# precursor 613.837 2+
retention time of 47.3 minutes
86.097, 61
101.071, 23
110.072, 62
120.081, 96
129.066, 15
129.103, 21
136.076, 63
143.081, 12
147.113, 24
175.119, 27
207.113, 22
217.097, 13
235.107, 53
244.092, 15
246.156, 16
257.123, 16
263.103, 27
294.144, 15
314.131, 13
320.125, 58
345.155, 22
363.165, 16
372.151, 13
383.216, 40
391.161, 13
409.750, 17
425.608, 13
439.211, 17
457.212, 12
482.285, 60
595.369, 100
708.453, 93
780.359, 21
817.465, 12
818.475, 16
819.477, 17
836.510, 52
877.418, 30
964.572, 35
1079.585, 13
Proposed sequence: FDGAQIIVHAR (confidence 0.99)
Chemical formula: C55H87N17O15 | Intensity explained: 73% | Bonds covered: 10 of 10 | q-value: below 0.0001 | Observed mass: 1225.659 Da
Interpreted peaks: 175.119: y1+ | 246.156: y2+ | 383.216: y3+ | 482.285: y4+ | 595.369: y5+ | 708.453: y6+ | 836.510: y7+ | 964.572: y9+ | 1079.585: y10+ | 263.103: b2+ | 320.125: b3+ | 391.161: b4+ | 819.477: y7-NH3+ | 235.107: a2+ | 363.165: a4+ | 129.066: GA internal | 244.092: DGA internal | 257.123: GAQ internal | 372.151: DGAQ internal | 86.097: Imm-L/I | 101.071: Imm-Q | 110.072: Imm-H | 120.081: Imm-F

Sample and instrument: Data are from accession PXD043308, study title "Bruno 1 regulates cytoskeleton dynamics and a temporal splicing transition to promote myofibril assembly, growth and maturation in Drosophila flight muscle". The sample comes from Drosophila melanogaster. Sample details: material: flight muscle. Digestion enzyme: trypsin. Spectra were acquired by HCD fragmentation; the instrument was Q Exactive HF.